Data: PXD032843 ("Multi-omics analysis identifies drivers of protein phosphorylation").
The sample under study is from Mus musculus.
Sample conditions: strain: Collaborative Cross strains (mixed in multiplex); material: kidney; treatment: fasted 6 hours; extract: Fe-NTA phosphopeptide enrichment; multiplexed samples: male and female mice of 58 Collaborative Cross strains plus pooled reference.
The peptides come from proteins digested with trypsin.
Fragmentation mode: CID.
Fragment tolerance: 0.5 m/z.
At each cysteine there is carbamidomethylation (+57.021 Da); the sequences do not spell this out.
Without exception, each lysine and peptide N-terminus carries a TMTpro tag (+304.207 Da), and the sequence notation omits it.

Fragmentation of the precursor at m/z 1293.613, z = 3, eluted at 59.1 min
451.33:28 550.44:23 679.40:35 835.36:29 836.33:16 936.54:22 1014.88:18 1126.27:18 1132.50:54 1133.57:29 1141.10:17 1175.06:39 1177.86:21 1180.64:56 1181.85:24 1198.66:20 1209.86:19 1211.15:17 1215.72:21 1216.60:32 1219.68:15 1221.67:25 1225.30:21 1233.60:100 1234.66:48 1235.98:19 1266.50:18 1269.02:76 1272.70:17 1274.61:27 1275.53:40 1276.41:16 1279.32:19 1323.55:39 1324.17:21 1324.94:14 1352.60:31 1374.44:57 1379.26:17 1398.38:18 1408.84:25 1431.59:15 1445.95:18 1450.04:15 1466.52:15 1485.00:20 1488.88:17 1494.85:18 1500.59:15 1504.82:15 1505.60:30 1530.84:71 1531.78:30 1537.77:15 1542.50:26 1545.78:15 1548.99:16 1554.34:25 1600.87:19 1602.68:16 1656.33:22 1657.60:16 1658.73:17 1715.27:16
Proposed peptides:
  NIQENTQTPTVQEES[Phospho]EEEEVDETGVEVK 0.95
Modified residues: phosphorylation on S15 | From protein: Nascent polypeptide-associated complex subunit alpha (Naca, Q60817) | Protein positions: 152-179 | Organism: Mus musculus | Measured neutral mass: 3877.817 Da
Marked peaks: 451.33 [y1+] | 550.44 [y2+] | 679.40 [y3+] | 936.54 [y6+] | 1126.27 [y17-H3PO4++] | 1132.50 [b7+] | 1133.57 [b7+ isotope] | 1175.06 [y17++] | 1180.64 [y8+] | 1215.72 [y18-H2O++ or b8-H2O+] | 1216.60 [b8-NH3+] | 1233.60 [b8+] | 1234.66 [b8+ isotope] | 1235.98 [b18++] | 1274.61 [y20-H3PO4++] | 1275.53 [y19++] | 1323.55 [y20++] | 1374.44 [y21++] | 1408.84 [y10+] | 1431.59 [b10+] | 1488.88 [y23++] | 1530.84 [b11+] | 1531.78 [b11+ isotope] | 1537.77 [y11+] | 1545.78 [y24++] | 1600.87 [b25++] | 1656.33 [b26-H2O++]